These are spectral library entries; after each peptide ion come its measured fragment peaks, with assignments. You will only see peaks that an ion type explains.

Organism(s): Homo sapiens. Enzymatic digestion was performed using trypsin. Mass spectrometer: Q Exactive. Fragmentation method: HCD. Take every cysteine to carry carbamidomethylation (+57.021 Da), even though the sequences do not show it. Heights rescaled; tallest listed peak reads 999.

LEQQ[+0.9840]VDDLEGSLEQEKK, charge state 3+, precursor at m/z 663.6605
101.071 [229] "imm. Q"
102.055 [243] "imm. E"
129.102 [558] "y1-H2O"
130.086 [117] "y1-NH3"
147.113 [235] "y1"
201.123 [189] "int. SL"
215.139 [953] "a2"
240.098 [241] "int. EQ-H2O"
243.134 [539] "b2"
258.109 [307] "int. EQ"
275.208 [214] "y2"
330.129 [163] "int. VDD"
357.177 [94] "int. QQ[+0.9840]V"
371.192 [97] "b3"
459.748 [114] "y8++"
500.235 [94] "b4"
532.308 [156] "y4"
580.811 [133] "y10++"
638.325 [130] "y11++"
661.350 [243] "y5"
695.837 [364] "y12++"
745.371 [299] "y13++"
774.434 [202] "y6"
800.886 [141] "y14-H2O++"
809.892 [173] "y14++"
829.353 [125] "b7"
861.466 [183] "y7"
864.917 [297] "y15-H2O++"
865.413 [519] "y15-NH3++"
873.923 [130] "y15++"
918.488 [999] "y8"
929.437 [97] "y16-H2O++"
1029.518 [143] "y9-H2O"
1047.530 [582] "y9"
1160.613 [173] "y10"
1275.640 [155] "y11"
1390.670 [307] "y12"
1489.735 [136] "y13"
Match confidence: 0.98

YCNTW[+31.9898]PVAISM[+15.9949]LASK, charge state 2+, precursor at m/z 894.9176
129.102 [206] "y1-H2O"
136.076 [434] "imm. Y"
147.113 [64] "y1"
201.123 [49] "int. IS"
216.098 [144] "int. NT"
234.145 [106] "y2"
268.165 [56] "int. PVA"
275.081 [108] "int. CN"
296.106 [104] "a2"
305.182 [96] "y3"
324.101 [528] "b2"
358.117 [58] "int. CNT-H2O"
376.128 [88] "int. CNT"
381.249 [59] "int. PVAI"
416.156 [43] "int. NTW[+31.9898]-H2O"
418.264 [76] "y4"
434.167 [75] "int. NTW[+31.9898]"
438.144 [126] "b3"
521.180 [142] "b4-H2O"
539.191 [149] "b4"
565.298 [61] "y5"
588.334 [165] "y6-CH4SO"
594.199 [71] "int. CNTW[+31.9898]"
615.316 [50] "int. PVAISM[+15.9949]"
652.332 [298] "y6"
701.417 [90] "y7-CH4SO"
739.251 [62] "b5-H2O"
740.232 [72] "b5-NH3"
757.260 [74] "b5"
765.416 [192] "y7"
772.455 [164] "y8-CH4SO"
836.453 [323] "y8"
935.521 [57] "y9"
968.575 [657] "y10-CH4SO"
1014.563 [56] "y10-H2O"
1032.574 [999] "y10"
1186.645 [103] "y11-CH4SO"
1233.621 [83] "y11-NH3"
1250.644 [139] "y11"
1287.692 [73] "y12-CH4SO"
1351.692 [102] "y12"
1401.735 [116] "y13-CH4SO"
1465.733 [122] "y13"
Match confidence: 0.90

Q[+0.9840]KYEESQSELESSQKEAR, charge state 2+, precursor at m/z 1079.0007
175.119 [73] "y1"
240.134 [110] "b2-H2O"
246.156 [160] "y2"
258.144 [47] "b2"
293.112 [48] "int. YE"
375.198 [105] "y3"
403.197 [33] "b3-H2O"
421.207 [98] "b3"
422.156 [28] "int. YEE"
503.293 [66] "y4"
532.238 [71] "b4-H2O"
550.250 [62] "b4"
631.351 [50] "y5"
661.282 [56] "b5-H2O"
679.291 [55] "b5"
718.380 [80] "y6"
739.853 [19] "y13++"
748.317 [20] "b6-H2O"
804.378 [37] "y14++"
805.414 [272] "y7"
859.897 [38] "y15-H2O++"
868.899 [95] "y15++"
876.370 [35] "b7-H2O"
894.384 [58] "b7"
934.457 [216] "y8"
941.428 [17] "y16-H2O++"
950.429 [289] "y16++"
1014.474 [65] "y17++"
1047.542 [223] "y9"
1069.993 [999] "precursor-H2O++"
1092.445 [18] "b9-H2O"
1110.457 [44] "b9"
1176.585 [132] "y10"
1223.542 [44] "b10"
1263.615 [328] "y11"
1334.571 [20] "b11-H2O"
1352.583 [65] "b11"
1374.645 [19] "y12-NH3"
1391.676 [142] "y12"
1478.707 [332] "y13"
1607.748 [196] "y14"
1736.796 [101] "y15"
1893.824 [19] "b16-H2O"
1899.859 [66] "y16"
1911.847 [19] "b16"
Match confidence: 0.99